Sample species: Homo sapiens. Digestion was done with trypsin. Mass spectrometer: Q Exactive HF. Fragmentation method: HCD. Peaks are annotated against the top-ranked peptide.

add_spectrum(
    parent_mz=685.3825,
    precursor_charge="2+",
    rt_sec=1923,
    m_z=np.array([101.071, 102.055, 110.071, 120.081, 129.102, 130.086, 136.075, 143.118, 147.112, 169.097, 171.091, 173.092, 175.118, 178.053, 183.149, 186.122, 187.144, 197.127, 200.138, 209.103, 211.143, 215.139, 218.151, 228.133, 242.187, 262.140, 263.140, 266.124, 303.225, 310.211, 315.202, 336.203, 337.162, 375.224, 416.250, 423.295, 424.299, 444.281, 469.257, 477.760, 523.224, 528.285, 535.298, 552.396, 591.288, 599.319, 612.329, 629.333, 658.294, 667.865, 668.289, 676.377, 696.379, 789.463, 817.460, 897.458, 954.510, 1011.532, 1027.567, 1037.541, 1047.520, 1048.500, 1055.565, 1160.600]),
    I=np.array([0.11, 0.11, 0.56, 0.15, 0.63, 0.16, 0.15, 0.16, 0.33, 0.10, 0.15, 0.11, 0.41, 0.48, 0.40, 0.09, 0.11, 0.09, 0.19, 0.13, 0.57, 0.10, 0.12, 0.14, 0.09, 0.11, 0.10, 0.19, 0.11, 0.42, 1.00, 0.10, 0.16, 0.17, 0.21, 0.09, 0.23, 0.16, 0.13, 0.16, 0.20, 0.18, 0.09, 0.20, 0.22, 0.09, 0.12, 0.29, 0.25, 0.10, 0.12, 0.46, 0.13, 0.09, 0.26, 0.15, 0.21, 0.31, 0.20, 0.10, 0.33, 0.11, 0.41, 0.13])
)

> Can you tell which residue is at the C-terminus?
Lysine, i.e. K.

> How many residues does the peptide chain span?
The peptide is 12 residues long.

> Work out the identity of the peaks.
immonium H = 110.07 | y(1)-H2O = 129.10 | y(1)-NH3 = 130.09 | immonium Y = 136.08 | y(1) = 147.11 | y(2)-H2O = 200.14 | y(2) = 218.15 | y(3) = 315.20 | y(4) = 416.25 | b(8)^2 = 477.76 | b(9)^2 = 528.29 | y(5)-H2O = 535.30 | b(5) = 591.29 | b(11)^2 = 612.33 | parent-H2O^2 = 676.38 | a(7) = 789.46 | b(7) = 817.46 | b(8) = 954.51 | a(9) = 1027.57 | b(9)-H2O = 1037.54 | b(9) = 1055.57

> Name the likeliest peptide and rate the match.
RVYGDIIHTPAK
Est. probability: 99%

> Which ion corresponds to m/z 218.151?
At m/z 218.151: y(2), corresponding to the last 2 residues (AK), charge 1+.

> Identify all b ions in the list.
b5, b7, b8, b9 and b11.